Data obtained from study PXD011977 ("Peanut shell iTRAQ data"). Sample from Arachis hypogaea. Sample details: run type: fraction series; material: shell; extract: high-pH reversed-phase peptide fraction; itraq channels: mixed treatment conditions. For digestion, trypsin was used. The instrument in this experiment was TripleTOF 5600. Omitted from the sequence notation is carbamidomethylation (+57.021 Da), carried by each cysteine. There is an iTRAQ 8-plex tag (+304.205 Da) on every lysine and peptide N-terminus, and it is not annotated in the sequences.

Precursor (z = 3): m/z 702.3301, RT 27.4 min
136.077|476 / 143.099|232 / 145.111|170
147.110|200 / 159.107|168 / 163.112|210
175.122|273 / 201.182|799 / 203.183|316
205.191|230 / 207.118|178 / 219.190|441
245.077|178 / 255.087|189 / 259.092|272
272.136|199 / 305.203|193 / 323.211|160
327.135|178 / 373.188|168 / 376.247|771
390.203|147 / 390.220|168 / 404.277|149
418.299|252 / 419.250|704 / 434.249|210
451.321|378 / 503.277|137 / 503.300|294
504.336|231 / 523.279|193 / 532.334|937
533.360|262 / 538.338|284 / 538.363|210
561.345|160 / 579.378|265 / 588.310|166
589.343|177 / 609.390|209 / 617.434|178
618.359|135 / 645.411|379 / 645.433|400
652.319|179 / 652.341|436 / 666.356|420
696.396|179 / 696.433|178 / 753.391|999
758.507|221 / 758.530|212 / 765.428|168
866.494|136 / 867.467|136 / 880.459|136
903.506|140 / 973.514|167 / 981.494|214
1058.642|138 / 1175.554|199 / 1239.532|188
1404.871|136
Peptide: AM(ox)ELDDEDISYLTNR (confidence 0.99)
Formula: C81[13C]7H141N22[15N]O34S | Calculated mass: 2103.9937 Da | Precursor error: -12.0 ppm | Share of listed intensity explained: 26% | Backbone bonds with an ion: 10 of 14
Peak identities:
136.077  immonium Y
175.122  y(1)
272.136  y(2)-NH3
373.188  y(3)-NH3
376.247  b(1)
390.203  y(3)
503.300  y(4)
523.279  b(2)
652.319  b(3)
666.356  y(5)
753.391  y(6)
981.494  y(8)
1239.532  b(8)